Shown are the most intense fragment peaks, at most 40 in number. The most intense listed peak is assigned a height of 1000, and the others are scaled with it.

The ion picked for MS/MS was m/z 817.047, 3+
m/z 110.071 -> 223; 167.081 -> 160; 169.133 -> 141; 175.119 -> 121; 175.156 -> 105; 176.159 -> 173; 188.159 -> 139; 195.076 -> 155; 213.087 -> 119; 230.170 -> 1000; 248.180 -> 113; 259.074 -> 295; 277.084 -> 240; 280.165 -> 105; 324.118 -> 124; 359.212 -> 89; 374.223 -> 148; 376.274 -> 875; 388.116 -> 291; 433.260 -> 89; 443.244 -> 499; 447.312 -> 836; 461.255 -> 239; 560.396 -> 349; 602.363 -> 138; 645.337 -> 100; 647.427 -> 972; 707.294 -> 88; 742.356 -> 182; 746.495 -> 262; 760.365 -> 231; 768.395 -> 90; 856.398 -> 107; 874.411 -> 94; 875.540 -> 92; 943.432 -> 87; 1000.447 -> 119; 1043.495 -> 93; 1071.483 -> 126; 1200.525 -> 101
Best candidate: (tmt)-SGSPSDNS(ph)GAEEM(ox)EVSLAK(tmt) 99%
Intensity explained: 74% | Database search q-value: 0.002 | Protein: RAC-alpha serine/threonine-protein kinase (AKT1, P31749) | Order taken from the database: S1-G2, P4-S5, S8-M13
Assignments: intact tag (230.17) | y4 (647.43) | y1 (376.27) | y2 (447.31) | b3-18 (443.24) | y3 (560.40) | int EM(ox)-18 (259.07) | y5 (746.50) | int EM(ox) (277.08) | b3 (461.26) | b6 (760.37) | b6-18 (742.36) | b2 (374.22) | b10-98 (1071.48) | b9-98 (1000.45) | b7-18 (856.40) | b11-98 (1200.53) | b5 (645.34) | b7 (874.41) | y6 (875.54) | a3 (433.26) | b8-98 (943.43)

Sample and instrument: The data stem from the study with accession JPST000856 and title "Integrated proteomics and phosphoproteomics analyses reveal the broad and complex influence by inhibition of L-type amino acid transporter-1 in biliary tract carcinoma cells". Species sampled: Homo sapiens. Sample conditions: strain: KKU-100; material: biliary tract cancer cells; extract: IMAC phosphopeptide enrichment. Proteolysis: trypsin. Measurements were performed with Q Exactive as the instrument.